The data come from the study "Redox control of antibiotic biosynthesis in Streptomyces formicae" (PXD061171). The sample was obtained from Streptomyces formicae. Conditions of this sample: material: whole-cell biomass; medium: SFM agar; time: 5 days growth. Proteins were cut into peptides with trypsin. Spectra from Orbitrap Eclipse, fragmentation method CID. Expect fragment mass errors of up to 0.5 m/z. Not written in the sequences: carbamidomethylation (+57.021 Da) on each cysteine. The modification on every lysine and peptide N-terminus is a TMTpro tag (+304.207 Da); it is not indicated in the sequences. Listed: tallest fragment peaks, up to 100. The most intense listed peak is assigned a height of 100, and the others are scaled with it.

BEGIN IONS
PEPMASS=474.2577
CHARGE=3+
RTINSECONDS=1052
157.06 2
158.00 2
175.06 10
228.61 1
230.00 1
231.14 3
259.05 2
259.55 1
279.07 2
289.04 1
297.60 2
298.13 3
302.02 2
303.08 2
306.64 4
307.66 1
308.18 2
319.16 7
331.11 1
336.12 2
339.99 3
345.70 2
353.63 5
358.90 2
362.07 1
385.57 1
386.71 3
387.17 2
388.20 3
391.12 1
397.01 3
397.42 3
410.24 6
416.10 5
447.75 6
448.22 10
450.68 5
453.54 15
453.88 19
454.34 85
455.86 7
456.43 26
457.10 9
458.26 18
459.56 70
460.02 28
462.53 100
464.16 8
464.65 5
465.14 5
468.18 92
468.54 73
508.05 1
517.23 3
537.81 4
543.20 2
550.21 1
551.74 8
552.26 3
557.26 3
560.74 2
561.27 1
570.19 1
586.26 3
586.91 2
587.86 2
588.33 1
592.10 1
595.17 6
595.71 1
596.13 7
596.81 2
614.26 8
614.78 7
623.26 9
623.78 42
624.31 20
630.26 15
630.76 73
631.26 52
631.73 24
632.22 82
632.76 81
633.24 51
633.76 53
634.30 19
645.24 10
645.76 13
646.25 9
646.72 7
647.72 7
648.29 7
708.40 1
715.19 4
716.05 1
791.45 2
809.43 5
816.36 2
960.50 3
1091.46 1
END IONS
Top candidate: RGSTTGTHSGR
Certainty: confident
Modified residues: only the fixed ones | Calculated mass: 1419.7503 Da | Precursor error: +0.7 ppm | Share of listed intensity explained: 15% | Protein match: Serine protease (KY5_1625c, A0A291Q580) | Location: 215-225 | Organism: Streptomyces formicae
Annotated peaks: 468.18 precursor-H2O+++, 623.78 b10++, 456.43 y4, 175.06 y1, 614.26 y6, 551.74 b8++, 319.16 y3, 557.26 y5, 960.50 y10, 231.14 b1++